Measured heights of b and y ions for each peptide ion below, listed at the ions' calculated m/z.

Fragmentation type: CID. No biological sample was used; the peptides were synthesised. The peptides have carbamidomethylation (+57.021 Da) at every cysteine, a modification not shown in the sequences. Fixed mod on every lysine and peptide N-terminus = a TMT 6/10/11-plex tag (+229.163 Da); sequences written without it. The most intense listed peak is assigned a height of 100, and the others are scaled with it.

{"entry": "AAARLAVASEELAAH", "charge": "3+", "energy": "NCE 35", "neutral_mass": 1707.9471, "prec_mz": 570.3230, "peak_list": [[227.114, 3, "y2"], [300.195, 1, "b4(2+)"], [372.244, 1, "b2"], [411.235, 1, "y4"], [443.282, 6, "b3"], [477.308, 3, "b8(2+)"], [499.251, 4, "y10(2+)"], [520.824, 4, "b9(2+)"], [540.278, 4, "y5"], [555.793, 8, "y11(2+)"], [585.346, 10, "b10(2+)"], [633.844, 1, "y12(2+)"], [649.867, 30, "b11(2+)"], [669.320, 2, "y6"], [704.881, 3, "y14(2+)"], [706.409, 33, "b12(2+)"], [712.467, 2, "b5"], [741.927, 72, "b13(2+)"], [756.352, 2, "y7"], [777.446, 100, "b14(2+)"]]}

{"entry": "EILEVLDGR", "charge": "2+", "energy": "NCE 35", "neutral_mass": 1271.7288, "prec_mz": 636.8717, "peak_list": [[230.629, 3, "y4(2+)"], [232.140, 50, "y2"], [359.213, 10, "b1"], [460.251, 1, "y4"], [472.297, 9, "b2"], [559.320, 15, "y5"], [585.381, 9, "b3"], [688.362, 3, "y6"], [714.424, 26, "b4"], [801.446, 8, "y7"], [813.492, 19, "b5"], [914.531, 11, "y8"], [926.576, 11, "b6"], [1041.603, 100, "b7"], [1098.624, 3, "b8"]]}

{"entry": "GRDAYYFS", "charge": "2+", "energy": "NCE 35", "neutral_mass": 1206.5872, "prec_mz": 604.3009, "peak_list": [[253.118, 6, "y2"], [315.182, 3, "b4(2+)"], [396.714, 9, "b5(2+)"], [416.182, 2, "y3"], [443.293, 3, "b2"], [461.209, 4, "y7(2+)"], [478.245, 49, "b6(2+)"], [551.780, 100, "b7(2+)"], [558.320, 23, "b3"], [629.357, 2, "b4"], [650.282, 3, "y5"], [792.420, 8, "b5"], [955.484, 16, "b6"], [1102.552, 1, "b7"]]}

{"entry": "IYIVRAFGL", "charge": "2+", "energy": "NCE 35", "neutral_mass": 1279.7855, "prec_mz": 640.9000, "peak_list": [[336.192, 3, "y3"], [343.254, 23, "b1"], [407.229, 1, "y4"], [437.789, 24, "b5(2+)"], [473.308, 6, "b6(2+)"], [506.318, 18, "b2"], [546.842, 17, "b7(2+)"], [563.330, 6, "y5"], [575.353, 16, "b8(2+)"], [619.402, 35, "b3"], [662.398, 11, "y6"], [718.470, 19, "b4"], [775.482, 19, "y7"], [874.571, 1, "b5"], [938.546, 100, "y8"], [945.608, 1, "b6"]]}

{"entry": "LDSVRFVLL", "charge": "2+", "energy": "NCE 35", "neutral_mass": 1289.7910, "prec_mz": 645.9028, "peak_list": [[245.186, 5, "y2"], [343.254, 12, "b1"], [344.254, 3, "y3"], [400.745, 24, "b5(2+)"], [458.281, 72, "b2"], [474.279, 19, "b6(2+)"], [491.323, 1, "y4"], [523.813, 63, "b7(2+)"], [545.313, 13, "b3"], [580.355, 100, "b8(2+)"], [746.492, 6, "y6"], [800.483, 3, "b5"], [833.524, 75, "y7"], [947.551, 2, "b6"], [948.551, 22, "y8"], [1046.620, 6, "b7"], [1159.704, 2, "b8"]]}

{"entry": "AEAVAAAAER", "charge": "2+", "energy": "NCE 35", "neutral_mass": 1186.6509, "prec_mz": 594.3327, "peak_list": [[175.119, 28, "y1"], [301.207, 39, "b1"], [304.162, 1, "y2"], [344.193, 9, "y7(2+)"], [375.199, 4, "y3"], [430.250, 83, "b2"], [444.233, 4, "y9(2+)"], [446.236, 14, "y4"], [501.287, 56, "b3"], [517.273, 21, "y5"], [588.310, 34, "y6"], [600.355, 31, "b4"], [671.393, 75, "b5"], [687.378, 43, "y7"], [742.430, 74, "b6"], [758.416, 100, "y8"], [813.467, 73, "b7"], [884.504, 43, "b8"], [887.458, 82, "y9"], [1013.547, 98, "b9"]]}